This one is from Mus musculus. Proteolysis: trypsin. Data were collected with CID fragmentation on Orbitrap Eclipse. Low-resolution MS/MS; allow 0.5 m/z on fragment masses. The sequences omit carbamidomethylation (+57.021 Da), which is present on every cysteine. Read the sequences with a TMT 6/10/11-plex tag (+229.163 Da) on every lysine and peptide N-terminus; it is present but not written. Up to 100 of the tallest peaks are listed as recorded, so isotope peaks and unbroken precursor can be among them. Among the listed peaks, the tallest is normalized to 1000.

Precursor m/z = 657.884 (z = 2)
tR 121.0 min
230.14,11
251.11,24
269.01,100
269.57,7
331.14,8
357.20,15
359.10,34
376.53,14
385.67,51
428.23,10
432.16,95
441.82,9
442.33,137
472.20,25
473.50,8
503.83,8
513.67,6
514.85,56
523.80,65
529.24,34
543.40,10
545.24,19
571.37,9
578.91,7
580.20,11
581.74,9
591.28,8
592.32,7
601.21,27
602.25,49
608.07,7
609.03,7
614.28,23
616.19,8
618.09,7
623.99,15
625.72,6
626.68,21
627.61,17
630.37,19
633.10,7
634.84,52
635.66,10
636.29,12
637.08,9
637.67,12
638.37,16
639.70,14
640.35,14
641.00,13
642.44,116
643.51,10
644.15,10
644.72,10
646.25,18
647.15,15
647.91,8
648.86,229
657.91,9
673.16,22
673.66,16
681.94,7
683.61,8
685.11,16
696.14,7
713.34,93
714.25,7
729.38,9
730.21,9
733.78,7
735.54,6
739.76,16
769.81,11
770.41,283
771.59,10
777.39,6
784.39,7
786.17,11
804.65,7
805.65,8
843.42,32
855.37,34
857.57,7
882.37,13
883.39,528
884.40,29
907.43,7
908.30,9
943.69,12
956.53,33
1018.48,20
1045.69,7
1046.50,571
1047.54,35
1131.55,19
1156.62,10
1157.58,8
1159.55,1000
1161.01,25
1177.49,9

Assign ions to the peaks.
ion	m/z
y2	269.01
y3	432.16
y5	602.25
y6	673.16
y8	843.42
y9	956.53
b1	359.10
b2	472.20
b3	529.24
b4	642.44
b5	713.34
b6	770.41
b7	883.39
b8	1046.50
b9	1159.55
y2-H2O	251.11
a4	614.28
a8	1018.48
parent-H2O 2+	648.86
b4 isotope	643.51
b5 isotope	714.25
b6 isotope	771.59
b7 isotope	884.40
b8 isotope	1047.54

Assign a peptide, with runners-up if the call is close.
{"ELGIAGLYLH": "99%"}

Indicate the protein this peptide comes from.
Isoform 4 of Microtubule-associated protein 4 (Map4, P27546-4), residues 409 to 418 (not unique: other genes encoding it, 1).

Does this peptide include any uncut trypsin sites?
No missed sites.